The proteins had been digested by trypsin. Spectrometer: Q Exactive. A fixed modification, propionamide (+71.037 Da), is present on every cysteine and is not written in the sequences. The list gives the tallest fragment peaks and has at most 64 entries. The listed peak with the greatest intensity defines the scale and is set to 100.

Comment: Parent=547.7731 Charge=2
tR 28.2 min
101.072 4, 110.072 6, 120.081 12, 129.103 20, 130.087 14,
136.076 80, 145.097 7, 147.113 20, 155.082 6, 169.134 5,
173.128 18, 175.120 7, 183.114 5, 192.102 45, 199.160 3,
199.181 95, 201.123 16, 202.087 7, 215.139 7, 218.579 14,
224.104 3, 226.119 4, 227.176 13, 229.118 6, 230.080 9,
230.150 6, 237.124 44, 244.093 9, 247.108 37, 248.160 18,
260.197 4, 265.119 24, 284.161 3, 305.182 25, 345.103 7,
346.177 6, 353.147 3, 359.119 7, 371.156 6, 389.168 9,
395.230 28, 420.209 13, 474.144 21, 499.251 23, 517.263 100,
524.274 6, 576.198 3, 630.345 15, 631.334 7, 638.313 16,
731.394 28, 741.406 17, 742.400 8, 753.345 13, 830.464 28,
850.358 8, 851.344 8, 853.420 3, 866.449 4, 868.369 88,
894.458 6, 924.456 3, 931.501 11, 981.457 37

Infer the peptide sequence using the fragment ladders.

The precursor is at m/z 547.7731, its charge is 2+, and its neutral mass is 1093.532 Da.

y series, C-terminal residue first, counted from water plus a proton (19.018):
y1 147.113: +128.095 = K
y2 248.160: +101.047 = T
y3 395.230: +147.070 = F
y4 524.274: +129.044 = E
y5 638.313: +114.039 = N
y6 753.345: +115.032 = D
y7 868.369: +115.024 = D
y8 981.457: +113.088 = L/I
MH+ - last y ion: 113.08 = L/I

The match is the peptide LLDDNEFTK. Its calculated mass is 1093.529 Da. Caveat: nothing in these steps tells L from I.

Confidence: high
Peak annotations: 120.08 -> immonium F | 129.10 -> y1-H2O | 130.09 -> y1-NH3 | 147.11 -> y1 | 199.18 -> a2 | 227.18 -> b2 | 230.15 -> y2-H2O | 248.16 -> y2 | 345.10 -> internal DDN | 359.12 -> internal DNE | 395.23 -> y3 | 474.14 -> internal DDNE | 524.27 -> y4 | 638.31 -> y5 | 753.35 -> y6 | 850.36 -> y7-H2O | 851.34 -> y7-NH3 | 868.37 -> y7 | 981.46 -> y8